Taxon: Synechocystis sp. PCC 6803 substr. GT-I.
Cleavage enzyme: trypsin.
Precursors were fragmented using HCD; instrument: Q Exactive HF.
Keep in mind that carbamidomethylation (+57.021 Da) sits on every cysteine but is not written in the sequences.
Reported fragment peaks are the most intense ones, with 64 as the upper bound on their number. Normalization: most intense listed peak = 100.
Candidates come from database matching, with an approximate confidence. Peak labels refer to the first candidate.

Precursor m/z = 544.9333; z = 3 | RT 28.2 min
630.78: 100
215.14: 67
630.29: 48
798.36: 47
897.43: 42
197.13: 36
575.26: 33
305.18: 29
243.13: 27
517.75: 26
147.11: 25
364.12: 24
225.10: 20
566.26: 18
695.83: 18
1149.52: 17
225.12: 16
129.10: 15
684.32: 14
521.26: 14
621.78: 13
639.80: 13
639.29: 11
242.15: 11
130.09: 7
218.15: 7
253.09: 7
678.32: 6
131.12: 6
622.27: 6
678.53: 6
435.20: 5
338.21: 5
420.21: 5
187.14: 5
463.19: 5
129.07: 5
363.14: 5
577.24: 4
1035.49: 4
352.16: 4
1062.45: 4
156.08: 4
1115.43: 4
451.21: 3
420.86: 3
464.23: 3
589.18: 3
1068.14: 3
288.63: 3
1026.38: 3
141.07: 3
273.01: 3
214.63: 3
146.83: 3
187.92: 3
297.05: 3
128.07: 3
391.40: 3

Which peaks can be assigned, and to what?
147.11 = y1, 218.15 = y2, 305.18 = y3, 420.21 = y4, 521.26 = y5, 684.32 = y6, 798.36 = y7, 897.43 = y8, 517.75 = y9^2+, 1149.52 = y10, 575.26 = y10^2+, 639.29 = y11^2+, 695.83 = y12^2+, 464.23 = y12^3+, 243.13 = b2, 129.10 = y1-18, 130.09 = y1-17, 566.26 = y10-18^2+, 630.29 = y11-18^2+, 630.78 = y11-17^2+, 225.12 = b2-18, 338.21 = b3-18, 215.14 = a2, 225.10 = int. N(+0.98)H-28, 242.15 = int. IQ, 253.09 = int. N(+0.98)H, 352.16 = int. N(+0.98)HV, 639.80 = y11^2+ isotope

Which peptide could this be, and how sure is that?
1) ELIQN(+0.98)HVNYTDSAK [high]